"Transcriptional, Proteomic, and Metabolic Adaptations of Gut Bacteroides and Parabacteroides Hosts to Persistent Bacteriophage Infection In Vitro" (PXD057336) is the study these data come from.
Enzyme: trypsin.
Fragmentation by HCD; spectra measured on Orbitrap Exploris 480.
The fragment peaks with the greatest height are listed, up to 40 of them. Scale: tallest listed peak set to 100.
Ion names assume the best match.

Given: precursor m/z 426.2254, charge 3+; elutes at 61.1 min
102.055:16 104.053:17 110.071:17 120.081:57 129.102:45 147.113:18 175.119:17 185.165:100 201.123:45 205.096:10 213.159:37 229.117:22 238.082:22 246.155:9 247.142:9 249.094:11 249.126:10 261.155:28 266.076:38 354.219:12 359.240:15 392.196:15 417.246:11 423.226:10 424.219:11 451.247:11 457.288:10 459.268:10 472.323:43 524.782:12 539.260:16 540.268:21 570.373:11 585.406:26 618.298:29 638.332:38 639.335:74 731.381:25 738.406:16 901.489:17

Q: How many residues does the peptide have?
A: It contains 11 residues.

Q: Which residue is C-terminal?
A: The residue is lysine (K).

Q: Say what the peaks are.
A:
m/z 147.113: y1 +K
m/z 261.155: y2 +N
m/z 424.219: y3 +Y
m/z 618.298: y5 +GH
m/z 731.381: y6 +L
m/z 901.489: y8 +GL
m/z 451.247: y8(2+)
m/z 524.782: y9(2+) +F
m/z 229.117: b2 +VE
m/z 129.102: y1-H2O
m/z 201.123: a2
m/z 102.055: immonium E
m/z 110.071: immonium H
m/z 120.081: immonium F

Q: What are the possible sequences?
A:
- VEFGLLGHYNK, firm, 99%

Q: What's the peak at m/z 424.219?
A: Peak m/z 424.219 -> y3: the last 3 residues (YNK), charge 1+.

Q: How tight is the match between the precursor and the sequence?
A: A theoretical m/z of 426.2277 puts the error at -5.3 ppm.

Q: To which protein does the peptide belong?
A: Outer membrane protein assembly factor BamA (bamA, A0A415N7W1, Bacteroides intestinalis), residues 733 to 743 (other genes whose proteins hold it: 1).

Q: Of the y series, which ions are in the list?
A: y1, y2, y3, y5, y6, y8 and y9.